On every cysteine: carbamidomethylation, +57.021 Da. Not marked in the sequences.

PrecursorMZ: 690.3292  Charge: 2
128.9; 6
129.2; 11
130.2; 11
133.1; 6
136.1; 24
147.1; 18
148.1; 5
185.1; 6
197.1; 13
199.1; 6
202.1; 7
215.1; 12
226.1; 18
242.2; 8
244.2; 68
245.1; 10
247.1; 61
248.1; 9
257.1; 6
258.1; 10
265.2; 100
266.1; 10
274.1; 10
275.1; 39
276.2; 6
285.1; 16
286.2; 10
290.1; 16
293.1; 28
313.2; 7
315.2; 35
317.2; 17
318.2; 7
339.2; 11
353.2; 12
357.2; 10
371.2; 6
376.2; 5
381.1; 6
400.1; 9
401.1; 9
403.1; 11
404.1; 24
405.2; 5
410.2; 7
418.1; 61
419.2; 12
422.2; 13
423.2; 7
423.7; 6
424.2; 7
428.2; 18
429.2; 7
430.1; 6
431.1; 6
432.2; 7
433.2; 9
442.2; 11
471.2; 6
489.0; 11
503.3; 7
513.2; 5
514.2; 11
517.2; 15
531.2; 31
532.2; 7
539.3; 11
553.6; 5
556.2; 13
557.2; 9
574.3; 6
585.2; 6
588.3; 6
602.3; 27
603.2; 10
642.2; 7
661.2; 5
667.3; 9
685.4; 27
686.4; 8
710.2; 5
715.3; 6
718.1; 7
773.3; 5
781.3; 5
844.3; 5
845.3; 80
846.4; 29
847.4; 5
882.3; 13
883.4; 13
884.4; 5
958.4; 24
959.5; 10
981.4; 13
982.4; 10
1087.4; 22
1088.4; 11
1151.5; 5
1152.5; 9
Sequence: EYEICEQLAPK
Reliability: very strong, 99%
Intensity explained: 46%
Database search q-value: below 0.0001
From protein: Glutathione synthetase (gshB, Q10X16)
Measured neutral mass: 1378.644 Da
Residues whose order the peaks leave open: E1-Y2
Fragment ions:
147.1  y1 +K
244.2  y2 +P
315.2  y3 +A
428.2  y4 +L
556.2  y5 +Q
685.4  y6 +E
845.3  y7 +C
958.4  y8 +I
1087.4  y9 +E
293.1  b2 +EY
422.2  b3 +E
226.1  y2-H2O
410.2  y4-H2O
275.1  b2-H2O
404.1  b3-H2O
517.2  b4-H2O
265.2  a2
667.3  a5 or y6-H2O
136.1  imm(Y)
405.2  b3-H2O iso1
429.2  y4 iso1
686.4  y6 iso1
846.4  y7 iso1
959.5  y8 iso1
1088.4  y9 iso1

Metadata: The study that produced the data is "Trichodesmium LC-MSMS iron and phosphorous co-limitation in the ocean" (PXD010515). The sample material stems from Trichodesmium erythraeum IMS101. Conditions of this sample: strain: IMS101. Peptides were produced with trypsin as the protease. Spectra were acquired on Orbitrap Fusion. Low-resolution MS/MS; allow 0.5 m/z on fragment masses.